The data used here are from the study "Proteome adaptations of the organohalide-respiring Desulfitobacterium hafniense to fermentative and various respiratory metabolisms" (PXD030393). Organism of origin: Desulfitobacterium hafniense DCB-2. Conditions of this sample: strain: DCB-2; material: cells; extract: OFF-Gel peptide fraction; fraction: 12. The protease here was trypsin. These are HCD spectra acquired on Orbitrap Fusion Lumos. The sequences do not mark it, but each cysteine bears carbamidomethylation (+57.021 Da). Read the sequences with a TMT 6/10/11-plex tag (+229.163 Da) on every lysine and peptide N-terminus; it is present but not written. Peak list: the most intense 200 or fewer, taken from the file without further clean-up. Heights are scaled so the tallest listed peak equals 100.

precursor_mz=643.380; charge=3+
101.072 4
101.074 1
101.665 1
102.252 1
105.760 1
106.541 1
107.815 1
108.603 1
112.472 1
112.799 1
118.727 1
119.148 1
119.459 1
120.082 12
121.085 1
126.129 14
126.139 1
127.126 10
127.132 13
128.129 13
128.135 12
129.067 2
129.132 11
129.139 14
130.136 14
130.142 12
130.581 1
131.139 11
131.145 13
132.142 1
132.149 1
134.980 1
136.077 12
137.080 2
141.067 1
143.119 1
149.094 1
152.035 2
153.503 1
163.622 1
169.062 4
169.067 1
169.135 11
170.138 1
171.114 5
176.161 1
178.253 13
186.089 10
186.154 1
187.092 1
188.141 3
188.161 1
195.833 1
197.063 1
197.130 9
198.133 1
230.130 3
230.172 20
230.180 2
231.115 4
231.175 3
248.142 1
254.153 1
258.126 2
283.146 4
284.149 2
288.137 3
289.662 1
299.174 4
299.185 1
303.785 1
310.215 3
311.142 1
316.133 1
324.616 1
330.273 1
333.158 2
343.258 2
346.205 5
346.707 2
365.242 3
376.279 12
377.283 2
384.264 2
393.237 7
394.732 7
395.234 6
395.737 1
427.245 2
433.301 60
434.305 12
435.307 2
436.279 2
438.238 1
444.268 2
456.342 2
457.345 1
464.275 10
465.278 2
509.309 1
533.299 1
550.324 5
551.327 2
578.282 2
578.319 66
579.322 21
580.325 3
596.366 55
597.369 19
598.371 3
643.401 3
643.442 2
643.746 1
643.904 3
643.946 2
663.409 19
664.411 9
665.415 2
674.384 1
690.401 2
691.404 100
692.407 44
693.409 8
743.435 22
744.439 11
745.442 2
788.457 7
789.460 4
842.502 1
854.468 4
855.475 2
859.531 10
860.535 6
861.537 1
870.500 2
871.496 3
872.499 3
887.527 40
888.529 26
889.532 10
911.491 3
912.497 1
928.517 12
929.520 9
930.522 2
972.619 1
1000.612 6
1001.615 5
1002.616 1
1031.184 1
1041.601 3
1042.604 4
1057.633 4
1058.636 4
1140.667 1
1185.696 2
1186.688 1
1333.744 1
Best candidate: YANLPVLGQFYGK (high, 99%)
Modifications: only the fixed ones
Chemical formula: C87[13C]8H144N18[15N]2O22
Intensity explained: 88%
Bonds covered: 12 of 12
Source protein: Periplasmic binding protein (Dhaf_4265, B8FUK0)
Position in protein: 129-141
Precursor neutral mass: 1927.118 Da
Order taken from the database: none
What each peak is:
- 376.279: y1
- 433.301: y2
- 596.366: y3
- 743.435: y4
- 871.496: y5
- 928.517: y6
- 1041.601: y7
- 1140.667: y8
- 393.237: b1
- 464.275: b2
- 578.319: b3
- 691.404: b4
- 788.457: b5
- 887.527: b6
- 1000.612: b7
- 1057.633: b8
- 1185.696: b9
- 854.468: y5-17
- 911.491: y6-17
- 870.500: b6-17
- 365.242: a1
- 436.279: a2
- 550.324: a3
- 663.409: a4
- 859.531: a6
- 972.619: a7
- 143.119: internal LG-28
- 169.135: internal PV-28
- 171.114: internal LG
- 186.089: internal AN
- 197.130: internal PV
- 283.146: internal FY-28
- 299.174: internal ANL
- 310.215: internal LPV
- 311.142: internal FY
- 333.158: internal GQF
- 101.072: immonium Q
- 120.082: immonium F
- 136.077: immonium Y
- 230.172: cleaved tag
- 126.129: reporter
- 127.126: reporter
- 127.132: reporter
- 128.129: reporter
- 128.135: reporter
- 129.132: reporter
- 129.139: reporter
- 130.136: reporter
- 130.142: reporter
- 131.139: reporter
- 131.145: reporter
- 121.085: immonium F iso1
- 132.142: reporter iso1
- 132.149: reporter iso1
- 137.080: immonium Y iso1
- 170.138: internal PV-28 iso1
- 187.092: internal AN iso1
- 198.133: internal PV iso1
- 231.175: cleaved tag iso1
- 284.149: internal FY-28 iso1
- 377.283: y1 iso1
- 434.305: y2 iso1
- 435.307: y2 iso2
- 465.278: b2 iso1
- 551.327: a3 iso1
- 579.322: b3 iso1
- 580.325: b3 iso2
- 597.369: y3 iso1
- 598.371: y3 iso2
- 664.411: a4 iso1
- 665.415: a4 iso2
- 692.407: b4 iso1
- 693.409: b4 iso2
- 744.439: y4 iso1
- 745.442: y4 iso2
- 789.460: b5 iso1
- 855.475: y5-17 iso1
- 860.535: a6 iso1
- 861.537: a6 iso2
- 872.499: y5 iso1
- 888.529: b6 iso1
- 889.532: b6 iso2
- 912.497: y6-17 iso1
- 929.520: y6 iso1
- 930.522: y6 iso2
- 1001.615: b7 iso1
- 1002.616: b7 iso2
- 1058.636: b8 iso1